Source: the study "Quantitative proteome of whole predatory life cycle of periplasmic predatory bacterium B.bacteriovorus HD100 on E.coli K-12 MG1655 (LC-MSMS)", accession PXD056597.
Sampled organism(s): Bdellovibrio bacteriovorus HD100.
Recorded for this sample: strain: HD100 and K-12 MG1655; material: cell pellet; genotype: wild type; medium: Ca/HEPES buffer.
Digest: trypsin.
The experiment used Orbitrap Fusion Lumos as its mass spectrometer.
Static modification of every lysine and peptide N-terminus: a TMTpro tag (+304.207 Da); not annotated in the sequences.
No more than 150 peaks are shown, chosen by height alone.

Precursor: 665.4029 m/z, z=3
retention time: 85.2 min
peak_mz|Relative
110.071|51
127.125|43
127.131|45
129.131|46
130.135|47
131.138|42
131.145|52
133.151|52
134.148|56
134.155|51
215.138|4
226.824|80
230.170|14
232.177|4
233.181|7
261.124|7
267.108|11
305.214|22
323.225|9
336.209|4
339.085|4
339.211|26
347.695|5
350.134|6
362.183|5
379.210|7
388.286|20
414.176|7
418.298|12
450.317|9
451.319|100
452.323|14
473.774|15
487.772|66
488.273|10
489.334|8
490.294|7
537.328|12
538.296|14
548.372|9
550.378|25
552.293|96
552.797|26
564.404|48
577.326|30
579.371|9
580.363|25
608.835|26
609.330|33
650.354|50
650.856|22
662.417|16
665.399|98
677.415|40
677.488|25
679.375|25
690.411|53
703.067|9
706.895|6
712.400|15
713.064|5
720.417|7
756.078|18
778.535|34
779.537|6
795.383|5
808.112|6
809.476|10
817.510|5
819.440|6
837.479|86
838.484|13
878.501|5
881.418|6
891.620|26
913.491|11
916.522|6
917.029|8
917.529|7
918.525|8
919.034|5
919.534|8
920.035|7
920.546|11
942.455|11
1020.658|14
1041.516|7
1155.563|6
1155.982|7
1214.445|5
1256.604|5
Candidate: GQSIFHELTLLK
Posterior probability: 99%
Other candidates: none
Theoretical neutral mass: 1993.1857 Da | Share of listed intensity explained: 68% | Neutral mass: 1993.187 Da | Stretches of unproven order: G1-Q2
Fragment annotation: 451.319 [y1 +K]; 564.404 [y2 +L]; 677.488 [y3 +L]; 778.535 [y4 +T]; 891.620 [y5 +L]; 1020.658 [y6 +E]; 490.294 [b2 +GQ]; 577.326 [b3 +S]; 690.411 [b4 +I]; 837.479 [b5 +F]; 487.772 [b6++ +H]; 552.293 [b7++ +E]; 608.835 [b8++ +L]; 650.354 [b9-H2O++]; 706.895 [b10-H2O++]; 662.417 [a4]; 665.399 [p+++]; 215.138 [int. LT]; 267.108 [int. HE]; 414.176 [int. FHE]; 110.071 [imm(H)]; 305.214 [cleaved tag]; 127.125 [tag reporter]; 127.131 [tag reporter]; 129.131 [tag reporter]; 130.135 [tag reporter]; 131.138 [tag reporter]; 131.145 [tag reporter]; 133.151 [tag reporter]; 134.148 [tag reporter]; 134.155 [tag reporter]; 452.323 [y1 isotope]; 488.273 [b6++ isotope]; 552.797 [b7++ isotope]; 650.856 [b9-H2O++ isotope]; 779.537 [y4 isotope]; 838.484 [b5 isotope]